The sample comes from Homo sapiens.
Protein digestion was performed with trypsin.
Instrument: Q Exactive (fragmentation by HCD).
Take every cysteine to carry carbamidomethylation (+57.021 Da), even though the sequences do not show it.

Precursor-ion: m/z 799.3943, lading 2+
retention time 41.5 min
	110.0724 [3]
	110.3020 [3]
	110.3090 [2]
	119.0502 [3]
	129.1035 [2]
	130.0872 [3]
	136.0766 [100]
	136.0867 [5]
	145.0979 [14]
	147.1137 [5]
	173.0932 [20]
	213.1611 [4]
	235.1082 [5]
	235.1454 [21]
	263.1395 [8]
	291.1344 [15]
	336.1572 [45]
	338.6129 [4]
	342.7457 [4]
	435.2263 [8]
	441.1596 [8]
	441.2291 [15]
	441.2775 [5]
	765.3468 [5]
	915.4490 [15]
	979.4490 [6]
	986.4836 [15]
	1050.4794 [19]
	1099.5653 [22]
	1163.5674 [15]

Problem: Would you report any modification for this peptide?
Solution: Yes, modified as follows: oxidation on M9.

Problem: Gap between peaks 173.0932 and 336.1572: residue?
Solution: Observed 163.0640, residue mass 163.0633, matched to tyrosine (Y).

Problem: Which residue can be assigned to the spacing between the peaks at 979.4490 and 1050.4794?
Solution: The residue mass of alanine (A) is 71.0371, which matches the gap of 71.0304.

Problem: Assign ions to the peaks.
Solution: y1 +K at 147.1137, y6 at 765.3468, y8 +DV at 979.4490, y9 +A at 1050.4794, y10 +L at 1163.5674, b2 +TA at 173.0932, b3 +Y at 336.1572, b4 +V at 435.2263, y1-H2O at 129.1035, y1-NH3 at 130.0872, y8-CH4SO at 915.4490, y9-CH4SO at 986.4836, y10-CH4SO at 1099.5653, a2 at 145.0979, int VL at 213.1611, int AY at 235.1082, int YV-CO at 235.1454, int YV at 263.1395, immonium Y at 136.0766

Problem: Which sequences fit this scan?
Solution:
1) TAYVLADVM(ox)DDQLK | 99%

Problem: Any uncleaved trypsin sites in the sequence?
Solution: None.

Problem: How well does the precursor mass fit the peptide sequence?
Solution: Referenced to the computed m/z of 799.3925, the error is +2.2 ppm.